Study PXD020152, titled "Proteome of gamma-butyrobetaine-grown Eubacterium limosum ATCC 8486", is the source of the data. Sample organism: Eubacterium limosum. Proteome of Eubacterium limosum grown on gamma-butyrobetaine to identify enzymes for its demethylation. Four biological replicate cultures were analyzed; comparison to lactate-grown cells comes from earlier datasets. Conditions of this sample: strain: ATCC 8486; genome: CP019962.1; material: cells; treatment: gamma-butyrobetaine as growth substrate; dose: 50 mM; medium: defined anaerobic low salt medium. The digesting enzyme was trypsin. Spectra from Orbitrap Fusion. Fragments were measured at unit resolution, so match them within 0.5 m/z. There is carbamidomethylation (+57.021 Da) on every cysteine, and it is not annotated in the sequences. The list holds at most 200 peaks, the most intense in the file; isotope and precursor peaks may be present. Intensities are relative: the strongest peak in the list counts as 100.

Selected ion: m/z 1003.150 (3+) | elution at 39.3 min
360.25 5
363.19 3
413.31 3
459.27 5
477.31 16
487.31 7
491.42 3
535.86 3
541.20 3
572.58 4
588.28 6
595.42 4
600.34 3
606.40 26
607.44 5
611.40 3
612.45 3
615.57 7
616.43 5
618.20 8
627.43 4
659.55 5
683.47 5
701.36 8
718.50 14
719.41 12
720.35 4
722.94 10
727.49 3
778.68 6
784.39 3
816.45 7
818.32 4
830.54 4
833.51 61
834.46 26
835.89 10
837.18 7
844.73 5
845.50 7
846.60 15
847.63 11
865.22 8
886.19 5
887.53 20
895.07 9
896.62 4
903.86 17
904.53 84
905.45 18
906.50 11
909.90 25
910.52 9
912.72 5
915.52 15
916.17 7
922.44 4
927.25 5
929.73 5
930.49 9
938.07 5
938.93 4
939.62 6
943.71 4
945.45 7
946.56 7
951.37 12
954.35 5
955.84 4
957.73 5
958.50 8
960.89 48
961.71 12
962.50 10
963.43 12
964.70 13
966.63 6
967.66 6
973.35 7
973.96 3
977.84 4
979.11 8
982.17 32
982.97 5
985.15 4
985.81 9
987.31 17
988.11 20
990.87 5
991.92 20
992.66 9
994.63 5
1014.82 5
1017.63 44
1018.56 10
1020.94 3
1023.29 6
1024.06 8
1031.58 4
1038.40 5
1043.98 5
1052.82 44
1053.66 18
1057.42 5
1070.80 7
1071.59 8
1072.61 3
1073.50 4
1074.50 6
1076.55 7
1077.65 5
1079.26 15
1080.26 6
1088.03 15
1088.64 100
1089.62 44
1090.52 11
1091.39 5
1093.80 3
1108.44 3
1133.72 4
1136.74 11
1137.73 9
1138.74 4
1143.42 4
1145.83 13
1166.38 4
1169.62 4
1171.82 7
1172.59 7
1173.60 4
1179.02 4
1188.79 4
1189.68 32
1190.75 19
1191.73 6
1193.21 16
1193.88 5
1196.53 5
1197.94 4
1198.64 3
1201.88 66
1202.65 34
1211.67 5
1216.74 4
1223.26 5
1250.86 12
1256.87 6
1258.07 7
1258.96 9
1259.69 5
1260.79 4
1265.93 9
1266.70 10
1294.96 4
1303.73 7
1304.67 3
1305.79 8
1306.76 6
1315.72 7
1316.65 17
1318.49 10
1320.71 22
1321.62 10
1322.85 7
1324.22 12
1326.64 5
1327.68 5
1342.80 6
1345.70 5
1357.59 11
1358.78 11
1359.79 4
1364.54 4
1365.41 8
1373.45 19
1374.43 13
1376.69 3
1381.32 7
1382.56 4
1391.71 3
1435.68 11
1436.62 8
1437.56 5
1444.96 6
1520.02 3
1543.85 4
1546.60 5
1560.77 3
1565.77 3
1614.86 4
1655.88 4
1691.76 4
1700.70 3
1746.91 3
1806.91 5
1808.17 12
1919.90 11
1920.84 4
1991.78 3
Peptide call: FVLMNLDENIMDQQDIALANLENTDK 99%
Molecular formula: C128H207N33O46S2
Calculated monoisotopic mass: 3006.4314 Da
Intensity explained: 46%
Bonds covered: 17 of 25
Protein: Valine--tRNA ligase (valS, A0ABT5UJI0)
Organism: Eubacterium limosum
Neutral mass: 3006.428 Da
Order not fixed by the main ion series: F1-V2, L3-M4, N5-L6, D7-N9, A19-N20, T24-K26
Ion assignments:
mz,ion
1088.64,y10
904.53,y8
1201.88,b21(2+) or y11
833.51,y7 or b7
960.89,b16(2+)
1089.62,y10 M+1
1052.82,b18(2+)
1017.63,y9
1189.68,b10
606.40,y5
909.90,y16(2+)
1320.71,b11
887.53,y8-NH3
1190.75,b10 M+1
905.45,y8 M+1
903.86,b15(2+)
477.31,y4
1088.03,y19(2+) or b19(2+)
1079.26,b19-H2O(2+) or y19-H2O(2+)
846.60,b14(2+)
718.50,b6
1145.83,y20(2+)
719.41,y6
1435.68,b12
1919.90,b16
1018.56,y9 M+1
722.94,y13(2+)
1321.62,b11 M+1
895.07,b15-H2O(2+)
1071.59,y10-NH3
701.36,b6-NH3 or y6-H2O
1436.62,b12 M+1
1381.32,y24(2+)
1303.73,b11-NH3
1076.55,b9
966.63,y17(2+)
1806.91,b15
607.44,y5 M+1
1077.65,b9 M+1
459.27,y4-H2O
1920.84,b16 M+1
720.35,y6 M+1
491.42,b4
1072.61,y10-NH3 M+1
1304.67,b11-NH3 M+1
363.19,y3